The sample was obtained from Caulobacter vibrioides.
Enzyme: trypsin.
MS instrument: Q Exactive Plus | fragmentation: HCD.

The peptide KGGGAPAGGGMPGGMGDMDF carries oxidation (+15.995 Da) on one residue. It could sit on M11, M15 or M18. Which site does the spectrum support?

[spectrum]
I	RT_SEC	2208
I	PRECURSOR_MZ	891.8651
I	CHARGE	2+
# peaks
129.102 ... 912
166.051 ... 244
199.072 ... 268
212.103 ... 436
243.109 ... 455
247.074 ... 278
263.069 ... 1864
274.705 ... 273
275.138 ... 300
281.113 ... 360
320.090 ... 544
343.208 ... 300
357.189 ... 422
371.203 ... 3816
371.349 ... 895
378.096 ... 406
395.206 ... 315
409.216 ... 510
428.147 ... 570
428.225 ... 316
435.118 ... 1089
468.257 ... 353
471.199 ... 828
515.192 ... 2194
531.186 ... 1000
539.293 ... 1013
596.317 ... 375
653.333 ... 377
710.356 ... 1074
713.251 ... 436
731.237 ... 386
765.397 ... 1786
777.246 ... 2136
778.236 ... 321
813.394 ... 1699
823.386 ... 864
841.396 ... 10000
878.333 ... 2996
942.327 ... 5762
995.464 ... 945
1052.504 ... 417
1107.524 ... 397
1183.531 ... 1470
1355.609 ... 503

The location is M18: KGGGAPAGGGMPGGMGDM(ox)DF. Ion(s) y3 at 428.147 and b15 at 1183.531: match for M18, no match for M15. Judged by b11 at 841.396, y9 at 942.327 and b15 at 1183.531, the fit is to M18 and not to M11.

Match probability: 99%
Peak identities: 281.113 (y2), 428.147 (y3), 731.237 (y6), 942.327 (y9), 371.203 (b5), 468.257 (b6), 539.293 (b7), 596.317 (b8), 653.333 (b9), 710.356 (b10), 841.396 (b11), 995.464 (b13), 1052.504 (b14), 1183.531 (b15), 878.333 (y9-64), 823.386 (b11-18), 343.208 (a5), 212.103 (int PGG), 243.109 (int GGGA), 263.069 (int DM(ox)), 320.090 (int GDM(ox)), 378.096 (int DM(ox)D), 435.118 (int GDM(ox)D), 471.199 (int PAGGGM), 515.192 (int PGGMGD)